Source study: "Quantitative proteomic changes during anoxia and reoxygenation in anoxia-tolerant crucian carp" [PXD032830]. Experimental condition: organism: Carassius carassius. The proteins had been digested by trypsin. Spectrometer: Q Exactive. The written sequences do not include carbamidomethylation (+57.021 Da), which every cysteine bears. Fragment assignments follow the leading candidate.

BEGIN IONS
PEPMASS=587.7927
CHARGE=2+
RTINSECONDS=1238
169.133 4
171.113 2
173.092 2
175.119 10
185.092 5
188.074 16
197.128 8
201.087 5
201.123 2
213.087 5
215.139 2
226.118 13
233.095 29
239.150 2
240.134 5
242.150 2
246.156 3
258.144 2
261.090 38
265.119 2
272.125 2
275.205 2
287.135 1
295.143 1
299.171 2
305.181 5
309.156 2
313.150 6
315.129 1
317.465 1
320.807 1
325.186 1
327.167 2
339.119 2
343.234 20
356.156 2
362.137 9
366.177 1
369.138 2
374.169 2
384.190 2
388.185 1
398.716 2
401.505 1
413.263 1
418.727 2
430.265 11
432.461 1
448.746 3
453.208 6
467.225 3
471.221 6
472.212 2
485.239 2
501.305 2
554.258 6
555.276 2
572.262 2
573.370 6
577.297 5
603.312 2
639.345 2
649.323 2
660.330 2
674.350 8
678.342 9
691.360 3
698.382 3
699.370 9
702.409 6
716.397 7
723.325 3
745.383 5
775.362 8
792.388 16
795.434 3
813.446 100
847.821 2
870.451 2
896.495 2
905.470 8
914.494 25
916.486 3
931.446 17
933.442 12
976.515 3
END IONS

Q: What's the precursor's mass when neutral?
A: In daltons, 1173.571, from (m/z − 1.00728) × 2.

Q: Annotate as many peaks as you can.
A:
343.23 y3
430.27 y4
501.31 y5
716.40 y7
813.45 y8
914.49 y9
261.09 b2
362.14 b3
242.15 y5-H2O²⁺
698.38 y7-H2O
699.37 y7-NH3
795.43 y8-H2O
398.72 y8-NH3²⁺
448.75 y9-H2O²⁺
233.10 a2
169.13 internal PV-CO
185.09 internal SP
197.13 internal PV
226.12 internal PQ
287.14 internal QSA
309.16 internal TPQ-H2O
313.15 internal PQS
327.17 internal TPQ
374.17 internal QSAS
384.19 internal PQSA
471.22 internal PQSAS

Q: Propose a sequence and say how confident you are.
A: METPQSASPVK
Match probability: 99%

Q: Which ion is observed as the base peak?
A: The peak at m/z 813.446 comes from y8, that is, the last 8 residues (PQSASPVK), charge 1+.